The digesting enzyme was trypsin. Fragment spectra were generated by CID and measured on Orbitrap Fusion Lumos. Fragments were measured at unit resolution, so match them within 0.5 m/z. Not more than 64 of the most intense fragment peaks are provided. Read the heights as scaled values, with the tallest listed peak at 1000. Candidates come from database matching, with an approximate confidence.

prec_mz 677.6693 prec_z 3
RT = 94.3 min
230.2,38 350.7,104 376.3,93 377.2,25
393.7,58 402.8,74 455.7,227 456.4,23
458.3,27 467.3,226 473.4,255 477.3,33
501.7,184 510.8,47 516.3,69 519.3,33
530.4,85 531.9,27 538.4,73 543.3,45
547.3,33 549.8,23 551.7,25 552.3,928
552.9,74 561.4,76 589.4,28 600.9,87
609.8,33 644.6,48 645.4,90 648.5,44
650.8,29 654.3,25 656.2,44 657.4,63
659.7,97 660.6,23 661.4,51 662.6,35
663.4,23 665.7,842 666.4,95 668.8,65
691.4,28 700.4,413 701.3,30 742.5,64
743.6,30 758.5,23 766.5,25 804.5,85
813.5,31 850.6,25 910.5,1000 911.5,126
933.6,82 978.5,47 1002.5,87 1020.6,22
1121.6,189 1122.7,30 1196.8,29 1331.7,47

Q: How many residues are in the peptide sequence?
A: The peptide has 17 residues.

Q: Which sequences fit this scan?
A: (tmt)-GMADSLESTPLPSPEDR [very high]

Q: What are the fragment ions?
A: y8 910.5, b9-H2O++ 552.3, y6 700.4, y8++ 455.7, b7++ 467.3, b9 1121.6, b8-H2O++ 501.7, y8 13C 911.5, y6++ 350.7, b11++ 666.4, b8-H2O 1002.5, b10-H2O++ 600.9, b6 804.5, b7 933.6, b9++ 561.4, y4 516.3, b11-H2O++ 657.4, b11 1331.7, b8++ 510.8, y7 813.5, y6 13C 701.3, b9 13C 1122.7, b5 691.4, b13++ 758.5, y10++ 549.8, b8 1020.6

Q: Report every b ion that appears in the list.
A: b5, b6, b7, b8, b9, b11 and b13.

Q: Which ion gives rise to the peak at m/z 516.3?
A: The annotation at m/z 516.3 is y4, which stands for the last 4 residues (PEDR), charge 1+.

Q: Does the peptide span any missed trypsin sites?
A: Zero.

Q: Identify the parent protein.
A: Coiled-coil domain-containing protein 77 (CCDC77, Q9BR77), residues 32 to 48.